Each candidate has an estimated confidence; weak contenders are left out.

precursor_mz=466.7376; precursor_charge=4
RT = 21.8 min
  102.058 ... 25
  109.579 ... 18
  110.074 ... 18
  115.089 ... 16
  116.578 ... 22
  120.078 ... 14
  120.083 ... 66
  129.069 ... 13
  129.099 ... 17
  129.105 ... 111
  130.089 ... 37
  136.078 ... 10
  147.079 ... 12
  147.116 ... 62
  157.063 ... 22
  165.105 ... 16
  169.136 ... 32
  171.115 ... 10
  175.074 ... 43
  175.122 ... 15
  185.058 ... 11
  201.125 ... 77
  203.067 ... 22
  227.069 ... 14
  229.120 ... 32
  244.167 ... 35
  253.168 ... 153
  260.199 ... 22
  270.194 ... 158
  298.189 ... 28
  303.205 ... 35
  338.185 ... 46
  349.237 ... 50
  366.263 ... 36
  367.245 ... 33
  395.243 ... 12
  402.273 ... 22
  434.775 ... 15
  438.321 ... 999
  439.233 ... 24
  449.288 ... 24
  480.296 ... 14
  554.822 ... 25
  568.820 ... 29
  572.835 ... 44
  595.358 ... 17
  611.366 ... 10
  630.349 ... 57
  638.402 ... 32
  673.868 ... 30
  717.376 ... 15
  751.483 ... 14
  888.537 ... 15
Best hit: VEDSSSN[+0.9840]GQAHIHVVGVK (0.99)
Modifications: deamidation on N7 | Elemental formula: C78H126N24O29 | Precursor mass error: +4.8 ppm
Peak labels:
| m/z | ion |
|---|---|
| 201.13 | a2 |
| 147.12 | y1 |
| 630.35 | y12++ |
| 572.84 | y11++ |
| 130.09 | y1-NH3 |
| 303.21 | y3 |
| 638.40 | y6 |
| 229.12 | b2 |
| 673.87 | y13++ |
| 402.27 | y4 |
| 110.07 | imm(H) |
| 717.38 | y14++ |
| 888.54 | y8 |
| 751.48 | y7 |
| 480.30 | y9++ |

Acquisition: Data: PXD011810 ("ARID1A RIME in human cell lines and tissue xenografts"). Sample organism: Homo sapiens. Conditions of this sample: treatment: BRG1 immunoprecipitation; extract: chromatin-bound proteins (RIME); method: Q Exactive HF, data-dependent MS2, label-free. Digestion enzyme: trypsin. Fragmentation type: HCD.